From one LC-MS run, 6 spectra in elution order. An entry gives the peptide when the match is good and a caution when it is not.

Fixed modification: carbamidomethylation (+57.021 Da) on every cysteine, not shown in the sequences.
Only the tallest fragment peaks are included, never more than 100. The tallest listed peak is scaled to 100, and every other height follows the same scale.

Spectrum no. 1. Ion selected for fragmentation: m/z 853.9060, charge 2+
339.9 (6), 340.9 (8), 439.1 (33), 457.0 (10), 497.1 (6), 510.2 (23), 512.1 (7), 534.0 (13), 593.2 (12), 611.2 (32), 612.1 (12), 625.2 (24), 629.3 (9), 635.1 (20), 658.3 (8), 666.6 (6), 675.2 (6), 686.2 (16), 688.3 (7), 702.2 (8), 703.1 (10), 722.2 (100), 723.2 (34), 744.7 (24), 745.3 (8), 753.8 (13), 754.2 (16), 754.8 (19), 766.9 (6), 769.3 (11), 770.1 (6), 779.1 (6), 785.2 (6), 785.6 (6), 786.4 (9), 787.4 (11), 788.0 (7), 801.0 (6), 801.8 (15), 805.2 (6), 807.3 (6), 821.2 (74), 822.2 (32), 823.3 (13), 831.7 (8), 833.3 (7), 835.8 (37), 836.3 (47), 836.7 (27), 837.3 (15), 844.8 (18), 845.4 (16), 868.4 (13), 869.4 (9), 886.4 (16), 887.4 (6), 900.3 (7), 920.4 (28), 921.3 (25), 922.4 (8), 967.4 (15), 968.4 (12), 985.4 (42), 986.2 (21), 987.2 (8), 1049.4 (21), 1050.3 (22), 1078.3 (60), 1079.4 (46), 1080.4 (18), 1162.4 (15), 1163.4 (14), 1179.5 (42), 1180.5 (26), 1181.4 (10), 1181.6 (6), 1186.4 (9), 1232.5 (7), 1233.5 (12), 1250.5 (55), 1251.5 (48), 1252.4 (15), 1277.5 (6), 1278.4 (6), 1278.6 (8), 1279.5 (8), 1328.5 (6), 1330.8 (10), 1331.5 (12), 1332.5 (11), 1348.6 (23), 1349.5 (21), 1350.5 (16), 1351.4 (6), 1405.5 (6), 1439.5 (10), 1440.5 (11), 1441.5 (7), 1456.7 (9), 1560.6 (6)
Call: VTTQN(+0.98)LEVVSTDEDR
Match confidence: highly likely, 95%
Ion assignments:
| m/z | ion |
|---|---|
| 534.0 | y4+ |
| 635.1 | y5+ |
| 658.3 | b6+ |
| 722.2 | y6+ |
| 723.2 | y6+ M+1 |
| 753.8 | y13++ |
| 769.3 | b7-H2O+ |
| 770.1 | b7-H2O+ M+1 |
| 787.4 | b7+ |
| 821.2 | y7+ |
| 822.2 | y7+ M+1 |
| 844.8 | precursor-H2O++ |
| 868.4 | b8-H2O+ |
| 886.4 | b8+ |
| 887.4 | b8+ M+1 |
| 920.4 | y8+ |
| 967.4 | b9-H2O+ |
| 985.4 | b9+ |
| 1049.4 | y9+ |
| 1162.4 | y10+ |
| 1163.4 | y10+ M+1 |
| 1277.5 | y11+ |
| 1405.5 | y12+ |

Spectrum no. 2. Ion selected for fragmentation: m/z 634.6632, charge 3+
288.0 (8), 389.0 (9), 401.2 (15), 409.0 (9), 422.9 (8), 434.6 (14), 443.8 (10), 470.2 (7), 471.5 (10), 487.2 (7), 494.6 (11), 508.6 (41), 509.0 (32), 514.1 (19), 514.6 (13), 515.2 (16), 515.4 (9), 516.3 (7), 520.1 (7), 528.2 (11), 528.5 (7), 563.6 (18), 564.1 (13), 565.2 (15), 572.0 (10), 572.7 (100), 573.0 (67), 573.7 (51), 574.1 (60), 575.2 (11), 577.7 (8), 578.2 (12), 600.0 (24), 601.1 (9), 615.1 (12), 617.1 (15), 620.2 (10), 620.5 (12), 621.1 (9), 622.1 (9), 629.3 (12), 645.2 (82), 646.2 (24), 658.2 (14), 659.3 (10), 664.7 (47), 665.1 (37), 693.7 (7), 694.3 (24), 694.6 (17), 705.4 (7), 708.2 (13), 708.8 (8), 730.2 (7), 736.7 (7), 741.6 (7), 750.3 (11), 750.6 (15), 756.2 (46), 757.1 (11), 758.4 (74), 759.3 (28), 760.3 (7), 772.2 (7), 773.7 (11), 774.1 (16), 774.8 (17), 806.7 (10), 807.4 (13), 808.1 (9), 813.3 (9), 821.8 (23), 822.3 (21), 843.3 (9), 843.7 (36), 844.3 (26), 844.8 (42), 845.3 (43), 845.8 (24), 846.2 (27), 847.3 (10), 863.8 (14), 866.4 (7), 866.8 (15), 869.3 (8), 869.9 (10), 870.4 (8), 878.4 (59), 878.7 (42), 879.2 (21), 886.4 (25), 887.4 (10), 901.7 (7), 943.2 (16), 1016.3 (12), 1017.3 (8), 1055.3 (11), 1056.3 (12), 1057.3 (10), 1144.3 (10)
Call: RPN(+0.98)SQGDPYQIASQVLK
Match confidence: more likely than not, 75%
Runners-up: RPNSQ(+0.98)GDPYQIASQVLK [less likely, 15%]
Ion assignments, assuming the first:
| m/z | ion |
|---|---|
| 443.8 | y8++ |
| 470.2 | y4-NH3+ |
| 487.2 | y4+ |
| 508.6 | b9++ |
| 572.7 | b10++ |
| 629.3 | b11++ |
| 645.2 | y6+ |
| 646.2 | y6+ M+1 |
| 664.7 | b12++ |
| 708.2 | b13++ |
| 756.2 | b7+ |
| 757.1 | b7+ M+1 |
| 758.4 | y7+ |
| 759.3 | y7+ M+1 |
| 772.2 | b14++ |
| 821.8 | b15++ |
| 878.4 | b16++ |
| 886.4 | y8+ |
| 887.4 | y8+ M+1 |
| 1016.3 | b9+ |
| 1017.3 | b9+ M+1 |
| 1144.3 | b10+ |

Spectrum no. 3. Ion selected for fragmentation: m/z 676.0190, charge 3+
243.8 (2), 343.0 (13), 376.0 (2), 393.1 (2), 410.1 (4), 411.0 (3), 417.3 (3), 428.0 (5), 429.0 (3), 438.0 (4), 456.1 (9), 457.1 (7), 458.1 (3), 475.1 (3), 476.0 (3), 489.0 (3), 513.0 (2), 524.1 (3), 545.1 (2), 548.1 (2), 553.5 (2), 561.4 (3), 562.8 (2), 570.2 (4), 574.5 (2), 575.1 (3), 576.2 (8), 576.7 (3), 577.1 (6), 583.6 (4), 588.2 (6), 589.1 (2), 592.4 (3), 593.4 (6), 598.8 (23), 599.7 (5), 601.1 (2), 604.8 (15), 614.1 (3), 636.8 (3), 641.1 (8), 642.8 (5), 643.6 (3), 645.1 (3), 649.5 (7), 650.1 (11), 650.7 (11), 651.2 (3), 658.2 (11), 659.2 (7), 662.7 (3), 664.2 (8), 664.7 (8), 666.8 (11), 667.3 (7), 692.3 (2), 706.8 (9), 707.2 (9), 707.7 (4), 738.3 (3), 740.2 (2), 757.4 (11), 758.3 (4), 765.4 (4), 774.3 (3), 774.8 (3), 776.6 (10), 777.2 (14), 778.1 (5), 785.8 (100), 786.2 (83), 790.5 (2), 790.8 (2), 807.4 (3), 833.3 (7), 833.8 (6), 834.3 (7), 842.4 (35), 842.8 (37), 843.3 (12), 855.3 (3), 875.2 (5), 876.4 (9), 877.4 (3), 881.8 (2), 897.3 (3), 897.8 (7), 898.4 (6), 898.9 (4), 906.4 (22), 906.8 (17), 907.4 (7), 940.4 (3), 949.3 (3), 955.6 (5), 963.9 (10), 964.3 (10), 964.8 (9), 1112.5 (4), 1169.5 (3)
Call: VN(+0.98)QIGTLTETLDAVNTAHK
Match confidence: highly likely, 85%
Runners-up: VNQ(+0.98)IGTLTETLDAVNTAHK [less likely, 10%]
Ion assignments, assuming the first:
| m/z | ion |
|---|---|
| 343.0 | b3+ |
| 456.1 | y4+ or b4+ |
| 570.2 | y5+ |
| 604.8 | y17+++ |
| 614.1 | b6+ |
| 650.1 | y12++ |
| 706.8 | y13++ |
| 740.2 | y7+ |
| 757.4 | y14++ |
| 785.8 | y15++ or b15++ |
| 842.8 | y16++ |
| 855.3 | y8+ |
| 906.4 | y17++ |
| 964.3 | y18++ |

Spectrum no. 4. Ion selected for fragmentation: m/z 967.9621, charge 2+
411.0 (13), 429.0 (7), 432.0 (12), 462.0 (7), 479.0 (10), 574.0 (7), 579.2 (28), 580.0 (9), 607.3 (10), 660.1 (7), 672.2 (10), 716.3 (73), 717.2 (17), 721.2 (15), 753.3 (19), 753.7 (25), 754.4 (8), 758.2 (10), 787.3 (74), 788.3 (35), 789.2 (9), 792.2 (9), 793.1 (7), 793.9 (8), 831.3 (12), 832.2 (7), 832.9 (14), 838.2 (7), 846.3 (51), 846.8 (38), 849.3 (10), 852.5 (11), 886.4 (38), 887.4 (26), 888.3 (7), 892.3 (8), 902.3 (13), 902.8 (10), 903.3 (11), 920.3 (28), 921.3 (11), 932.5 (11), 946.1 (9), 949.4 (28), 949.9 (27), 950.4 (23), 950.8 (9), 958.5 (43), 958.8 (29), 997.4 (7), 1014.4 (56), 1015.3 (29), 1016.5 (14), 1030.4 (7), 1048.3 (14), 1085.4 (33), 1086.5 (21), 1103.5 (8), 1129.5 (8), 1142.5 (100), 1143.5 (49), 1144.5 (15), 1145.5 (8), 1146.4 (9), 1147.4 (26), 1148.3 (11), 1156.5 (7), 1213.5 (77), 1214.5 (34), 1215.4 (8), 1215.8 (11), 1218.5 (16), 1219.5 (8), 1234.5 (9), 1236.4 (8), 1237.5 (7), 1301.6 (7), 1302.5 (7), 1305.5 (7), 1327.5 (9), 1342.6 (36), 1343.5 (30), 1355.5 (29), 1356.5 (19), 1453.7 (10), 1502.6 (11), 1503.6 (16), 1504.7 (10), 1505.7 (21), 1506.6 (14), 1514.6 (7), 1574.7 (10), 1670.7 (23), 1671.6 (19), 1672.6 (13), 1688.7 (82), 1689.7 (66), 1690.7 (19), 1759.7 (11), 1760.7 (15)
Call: EIWYEAGAQVAHFADAR with an M+1 precursor
Match confidence: highly likely, 90%
Runners-up: ELWYEAGAQVAHFADAR with an M+1 precursor [less likely, 10%]
Ion assignments, assuming the first:
| m/z | ion |
|---|---|
| 429.0 | b3+ |
| 432.0 | y4+ |
| 579.2 | y5+ |
| 580.0 | y5+ M+1 |
| 607.3 | y12++ |
| 716.3 | y6+ |
| 717.2 | y6+ M+1 |
| 721.2 | b5+ |
| 753.3 | y14++ |
| 787.3 | y7+ |
| 788.3 | y7+ M+1 |
| 792.2 | b6+ |
| 831.3 | b7-H2O+ |
| 832.2 | b7-H2O+ M+1 |
| 846.3 | y15++ |
| 849.3 | b7+ |
| 886.4 | y8+ |
| 887.4 | y8+ M+1 |
| 892.3 | a8+ |
| 902.3 | b8-H2O+ |
| 920.3 | b8+ |
| 921.3 | b8+ M+1 |
| 958.5 | precursor-H2O++ |
| 997.4 | y9-NH3+ |
| 1014.4 | y9+ |
| 1015.3 | y9+ M+1 |
| 1030.4 | b9-H2O+ |
| 1048.3 | b9+ |
| 1085.4 | y10+ |
| 1086.5 | y10+ M+1 |
| 1129.5 | b10-H2O+ |
| 1142.5 | y11+ |
| 1143.5 | y11+ M+1 |
| 1147.4 | b10+ |
| 1148.3 | b10+ M+1 |
| 1213.5 | y12+ |
| 1214.5 | y12+ M+1 |
| 1218.5 | b11+ |
| 1219.5 | b11+ M+1 |
| 1327.5 | a12+ |
| 1342.6 | y13+ |
| 1343.5 | y13+ M+1 |
| 1355.5 | b12+ |
| 1356.5 | b12+ M+1 |
| 1502.6 | b13+ |
| 1505.7 | y14+ |
| 1506.6 | y14+ M+1 |
| 1670.7 | b15-H2O+ |
| 1688.7 | b15+ |
| 1689.7 | b15+ M+1 |
| 1759.7 | b16+ |
| 1760.7 | b16+ M+1 |

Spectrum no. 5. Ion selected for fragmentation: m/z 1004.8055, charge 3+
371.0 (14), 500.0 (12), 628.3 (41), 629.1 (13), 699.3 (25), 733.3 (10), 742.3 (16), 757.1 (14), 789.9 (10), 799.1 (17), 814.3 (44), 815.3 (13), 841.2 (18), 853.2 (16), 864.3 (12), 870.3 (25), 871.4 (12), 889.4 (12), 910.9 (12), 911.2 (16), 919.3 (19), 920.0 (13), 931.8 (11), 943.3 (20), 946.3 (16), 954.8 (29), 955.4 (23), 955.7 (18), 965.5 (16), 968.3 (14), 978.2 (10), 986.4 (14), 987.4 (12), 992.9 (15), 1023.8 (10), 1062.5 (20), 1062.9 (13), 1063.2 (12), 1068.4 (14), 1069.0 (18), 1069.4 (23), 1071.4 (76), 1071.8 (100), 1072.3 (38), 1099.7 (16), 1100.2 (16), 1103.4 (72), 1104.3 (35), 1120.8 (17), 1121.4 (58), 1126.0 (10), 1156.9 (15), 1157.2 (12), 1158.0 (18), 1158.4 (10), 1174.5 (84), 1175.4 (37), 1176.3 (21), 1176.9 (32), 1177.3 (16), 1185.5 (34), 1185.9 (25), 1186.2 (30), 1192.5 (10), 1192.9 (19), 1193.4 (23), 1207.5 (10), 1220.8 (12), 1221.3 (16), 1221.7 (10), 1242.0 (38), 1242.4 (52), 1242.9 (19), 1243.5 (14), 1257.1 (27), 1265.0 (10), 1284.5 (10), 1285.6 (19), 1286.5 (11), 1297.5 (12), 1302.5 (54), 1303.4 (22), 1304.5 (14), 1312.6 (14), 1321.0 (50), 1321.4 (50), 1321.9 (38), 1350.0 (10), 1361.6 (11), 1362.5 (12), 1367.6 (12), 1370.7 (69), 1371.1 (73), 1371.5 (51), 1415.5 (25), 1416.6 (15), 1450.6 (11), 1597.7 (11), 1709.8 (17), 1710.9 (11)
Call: IDGNEIEVPDHYTLLQACEDAGAEVPR with an M+1 precursor
Match confidence: highly likely, 90%
Runners-up: IDGN(+0.98)EIEVPDHYTLLQACEDAGAEVPR [less likely, 5%]
Ion assignments, assuming the first:
| m/z | ion |
|---|---|
| 628.3 | y6+ |
| 629.1 | y6+ M+1 |
| 699.3 | y7+ |
| 742.3 | b13++ |
| 799.1 | b14++ |
| 814.3 | y8+ |
| 870.3 | b8+ |
| 871.4 | b8+ M+1 |
| 943.3 | y9+ |
| 955.4 | b17++ |
| 965.5 | y17++ |
| 1071.8 | y19++ |
| 1099.7 | b19++ |
| 1103.4 | y10+ |
| 1104.3 | y10+ M+1 |
| 1121.4 | y20++ |
| 1156.9 | b20++ |
| 1174.5 | y11+ |
| 1175.4 | y11+ M+1 |
| 1185.5 | y21++ |
| 1192.5 | b21++ |
| 1221.3 | b22++ |
| 1242.4 | y22++ |
| 1284.5 | y12-H2O+ |
| 1302.5 | y12+ |
| 1303.4 | y12+ M+1 |
| 1321.0 | b24++ |
| 1361.6 | b25-H2O++ |
| 1371.1 | b25++ |
| 1709.8 | b15+ |
| 1710.9 | b15+ M+1 |

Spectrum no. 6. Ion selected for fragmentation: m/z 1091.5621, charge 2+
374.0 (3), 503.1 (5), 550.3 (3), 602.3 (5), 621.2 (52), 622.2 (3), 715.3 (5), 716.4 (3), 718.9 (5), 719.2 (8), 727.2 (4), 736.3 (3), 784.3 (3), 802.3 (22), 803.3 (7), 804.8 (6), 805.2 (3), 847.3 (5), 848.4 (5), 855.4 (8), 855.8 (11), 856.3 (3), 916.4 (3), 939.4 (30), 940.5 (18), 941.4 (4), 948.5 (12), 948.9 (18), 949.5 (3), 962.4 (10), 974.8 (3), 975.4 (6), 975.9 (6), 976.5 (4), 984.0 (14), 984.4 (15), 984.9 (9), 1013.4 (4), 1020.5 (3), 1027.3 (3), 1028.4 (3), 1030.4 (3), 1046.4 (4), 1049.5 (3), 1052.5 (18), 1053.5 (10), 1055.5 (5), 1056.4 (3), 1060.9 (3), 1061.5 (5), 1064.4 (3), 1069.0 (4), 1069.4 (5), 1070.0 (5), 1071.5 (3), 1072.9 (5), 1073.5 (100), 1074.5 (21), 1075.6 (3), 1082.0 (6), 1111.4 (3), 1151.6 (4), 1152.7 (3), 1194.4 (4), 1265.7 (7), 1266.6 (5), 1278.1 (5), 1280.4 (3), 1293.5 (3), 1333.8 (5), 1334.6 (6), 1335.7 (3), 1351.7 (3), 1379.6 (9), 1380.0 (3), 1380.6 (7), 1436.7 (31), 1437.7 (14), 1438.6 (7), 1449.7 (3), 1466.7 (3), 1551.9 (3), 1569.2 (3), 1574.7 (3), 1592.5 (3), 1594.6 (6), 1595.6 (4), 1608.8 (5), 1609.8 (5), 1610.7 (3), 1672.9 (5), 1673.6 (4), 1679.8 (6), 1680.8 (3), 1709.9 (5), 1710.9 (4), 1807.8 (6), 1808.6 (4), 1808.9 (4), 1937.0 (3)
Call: TIAWTGDGNNVLHSLVEGAAR with an M+1 precursor
Match confidence: highly likely, 90%
Ion assignments:
| m/z | ion |
|---|---|
| 374.0 | y4+ |
| 503.1 | y5+ |
| 715.3 | y7+ |
| 716.4 | y7+ M+1 |
| 718.9 | y14++ |
| 727.2 | b7-H2O+ |
| 802.3 | b8+ or y8+ |
| 855.8 | y17++ |
| 916.4 | b9+ |
| 939.4 | y9+ |
| 940.5 | y9+ M+1 |
| 948.9 | y18++ |
| 984.4 | y19++ |
| 1013.4 | b10-NH3+ |
| 1030.4 | b10+ |
| 1052.5 | y10+ |
| 1053.5 | y10+ M+1 |
| 1082.0 | precursor-H2O++ |
| 1111.4 | b11-H2O+ |
| 1151.6 | y11+ |
| 1152.7 | y11+ M+1 |
| 1265.7 | y12+ |
| 1266.6 | y12+ M+1 |
| 1379.6 | b13+ or y13+ |
| 1436.7 | y14+ |
| 1437.7 | y14+ M+1 |
| 1449.7 | b14-NH3+ |
| 1466.7 | b14+ |
| 1608.8 | y16+ |
| 1609.8 | y16+ M+1 |
| 1709.9 | y17+ |
| 1710.9 | y17+ M+1 |
| 1807.8 | b17+ |

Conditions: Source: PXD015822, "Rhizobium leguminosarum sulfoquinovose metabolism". Taxonomy: Rhizobium cf. leguminosarum. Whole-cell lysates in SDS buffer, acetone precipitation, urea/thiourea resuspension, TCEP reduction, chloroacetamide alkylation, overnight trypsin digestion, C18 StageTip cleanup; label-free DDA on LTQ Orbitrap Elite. The sample: material: whole cell lysate; treatment: sulfoquinovose. Protease used: trypsin. Instrument and fragmentation method: LTQ Orbitrap Elite, CID. Expect fragment mass errors of up to 0.5 m/z.